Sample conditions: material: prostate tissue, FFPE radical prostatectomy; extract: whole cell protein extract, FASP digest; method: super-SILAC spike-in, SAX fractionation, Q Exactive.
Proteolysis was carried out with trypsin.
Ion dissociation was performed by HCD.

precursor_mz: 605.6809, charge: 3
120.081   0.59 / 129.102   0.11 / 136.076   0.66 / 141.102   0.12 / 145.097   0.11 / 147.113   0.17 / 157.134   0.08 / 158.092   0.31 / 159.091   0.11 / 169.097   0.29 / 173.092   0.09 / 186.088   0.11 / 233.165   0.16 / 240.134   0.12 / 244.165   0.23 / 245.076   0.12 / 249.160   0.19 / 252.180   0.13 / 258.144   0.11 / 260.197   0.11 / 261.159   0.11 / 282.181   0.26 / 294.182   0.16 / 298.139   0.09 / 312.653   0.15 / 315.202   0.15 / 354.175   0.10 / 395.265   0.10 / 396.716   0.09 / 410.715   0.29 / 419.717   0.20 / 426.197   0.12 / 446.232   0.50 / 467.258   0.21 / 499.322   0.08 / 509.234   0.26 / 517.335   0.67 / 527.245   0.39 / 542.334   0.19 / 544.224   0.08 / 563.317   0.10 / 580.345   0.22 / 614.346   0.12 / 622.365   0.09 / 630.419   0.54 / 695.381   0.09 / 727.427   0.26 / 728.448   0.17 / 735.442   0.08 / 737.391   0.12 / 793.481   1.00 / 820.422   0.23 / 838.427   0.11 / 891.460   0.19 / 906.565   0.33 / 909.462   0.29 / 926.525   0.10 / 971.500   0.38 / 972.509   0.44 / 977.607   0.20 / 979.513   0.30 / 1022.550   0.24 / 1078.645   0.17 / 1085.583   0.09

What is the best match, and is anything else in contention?
PAEQTPLTALYLGSLIK
Conf.: confident

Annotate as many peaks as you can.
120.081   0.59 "?" / 129.102   0.11 "y1-H2O" / 136.076   0.66 "imm Y" / 141.102   0.12 "a2" / 145.097   0.11 "internal TA-CO" / 147.113   0.17 "y1" / 157.134   0.08 "?" / 158.092   0.31 "?" / 159.091   0.11 "?" / 169.097   0.29 "b2" / 173.092   0.09 "internal TA" / 186.088   0.11 "?" / 233.165   0.16 "?" / 240.134   0.12 "internal LGS-H2O" / 244.165   0.23 "?" / 245.076   0.12 "?" / 249.160   0.19 "?" / 252.180   0.13 "?" / 258.144   0.11 "internal LGS" / 260.197   0.11 "y2" / 261.159   0.11 "?" / 282.181   0.26 "?" / 294.182   0.16 "?" / 298.139   0.09 "b3" / 312.653   0.15 "?" / 315.202   0.15 "?" / 354.175   0.10 "?" / 395.265   0.10 "?" / 396.716   0.09 "?" / 410.715   0.29 "?" / 419.717   0.20 "?" / 426.197   0.12 "b4" / 446.232   0.50 "?" / 467.258   0.21 "?" / 499.322   0.08 "y5-H2O" / 509.234   0.26 "b5-H2O" / 517.335   0.67 "y5" / 527.245   0.39 "b5" / 542.334   0.19 "?" / 544.224   0.08 "?" / 563.317   0.10 "?" / 580.345   0.22 "?" / 614.346   0.12 "?" / 622.365   0.09 "?" / 630.419   0.54 "y6" / 695.381   0.09 "?" / 727.427   0.26 "?" / 728.448   0.17 "?" / 735.442   0.08 "?" / 737.391   0.12 "?" / 793.481   1.00 "y7" / 820.422   0.23 "b8-H2O" / 838.427   0.11 "b8" / 891.460   0.19 "b9-H2O" / 906.565   0.33 "y8" / 909.462   0.29 "b9" / 926.525   0.10 "?" / 971.500   0.38 "?" / 972.509   0.44 "?" / 977.607   0.20 "y9" / 979.513   0.30 "?" / 1022.550   0.24 "b10" / 1078.645   0.17 "y10" / 1085.583   0.09 "?"

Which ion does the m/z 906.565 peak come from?
That peak, m/z 906.565, is y8: the last 8 residues (LYLGSLIK), charge 1+.

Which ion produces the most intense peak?
m/z 793.481 = y7; the last 7 residues (YLGSLIK), charge 1+.